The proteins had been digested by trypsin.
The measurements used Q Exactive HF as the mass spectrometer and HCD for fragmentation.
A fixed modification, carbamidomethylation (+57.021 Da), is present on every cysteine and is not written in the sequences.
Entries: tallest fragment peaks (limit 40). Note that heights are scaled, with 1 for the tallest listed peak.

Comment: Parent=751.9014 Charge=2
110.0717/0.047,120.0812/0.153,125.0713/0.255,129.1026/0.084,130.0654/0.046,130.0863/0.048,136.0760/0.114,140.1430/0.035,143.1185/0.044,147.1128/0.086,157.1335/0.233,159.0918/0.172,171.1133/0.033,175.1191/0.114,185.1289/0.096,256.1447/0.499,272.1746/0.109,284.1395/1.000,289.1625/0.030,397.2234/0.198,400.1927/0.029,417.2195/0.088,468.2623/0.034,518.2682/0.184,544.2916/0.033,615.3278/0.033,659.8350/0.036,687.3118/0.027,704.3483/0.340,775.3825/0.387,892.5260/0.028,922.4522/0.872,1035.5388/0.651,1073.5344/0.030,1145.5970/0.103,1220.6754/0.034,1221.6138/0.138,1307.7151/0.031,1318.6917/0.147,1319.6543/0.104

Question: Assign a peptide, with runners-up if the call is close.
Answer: AIPWIFAWTQNR (prob. 0.99)

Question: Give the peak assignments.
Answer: int PW (284.1395), y7 (922.4522), y8 (1035.5388), int PW-CO (256.1447), y6 (775.3825), y5 (704.3483), a2 (157.1335), int IPW (397.2234), y4 (518.2682), imm(W) (159.0918), imm(F) (120.0812), y9 (1221.6138), y1 (175.1191), b2 (185.1289), y3 (417.2195), y10^2+ (659.8350), b4 (468.2623), int PWIFA (615.3278), int PWIF (544.2916), y2 (289.1625), y3-NH3 (400.1927)

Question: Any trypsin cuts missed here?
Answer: None.

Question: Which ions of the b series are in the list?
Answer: b2 and b4.